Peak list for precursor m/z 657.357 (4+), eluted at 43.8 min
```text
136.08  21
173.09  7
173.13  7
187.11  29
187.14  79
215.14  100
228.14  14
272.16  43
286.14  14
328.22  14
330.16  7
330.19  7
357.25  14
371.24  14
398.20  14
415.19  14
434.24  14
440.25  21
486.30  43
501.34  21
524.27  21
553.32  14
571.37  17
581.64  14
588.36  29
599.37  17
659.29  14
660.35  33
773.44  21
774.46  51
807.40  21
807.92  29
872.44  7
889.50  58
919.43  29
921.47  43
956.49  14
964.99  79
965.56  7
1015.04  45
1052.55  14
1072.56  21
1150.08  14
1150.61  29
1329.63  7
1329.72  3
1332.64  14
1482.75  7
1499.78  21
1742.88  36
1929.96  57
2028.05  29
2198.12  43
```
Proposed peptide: TLITGIVSVEDGIEKGFNELINHK (90%)
Chemical formula: C117H192N30O38
Backbone bonds with an ion: 10 of 23
Order not fixed by the main ion series: T1-L2, D11-F17, N18-K24
Marked peaks:
- 187.11: internal-VS
- 187.14: a2
- 215.14: b2
- 228.14: internal-IN
- 272.16: internal-ITG
- 286.14: internal-DGI
- 328.22: b3
- 434.24: y7 2+
- 486.30: b5
- 581.64: y15 3+
- 599.37: b6
- 807.40: y14 2+
- 921.47: y16 2+
- 956.49: y17-NH3 2+
- 964.99: y17 2+
- 1150.08: y21 2+
- 1742.88: y15
- 2028.05: y18
- 2198.12: y20

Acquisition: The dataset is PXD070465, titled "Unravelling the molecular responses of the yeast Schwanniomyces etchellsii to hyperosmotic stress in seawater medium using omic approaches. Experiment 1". Sample conditions: organism: Schwanniomyces etchellsii; strain: CECT 11406; material: yeast cells. Cleaved with trypsin. Tandem mass spectra were obtained on TripleTOF 6600+.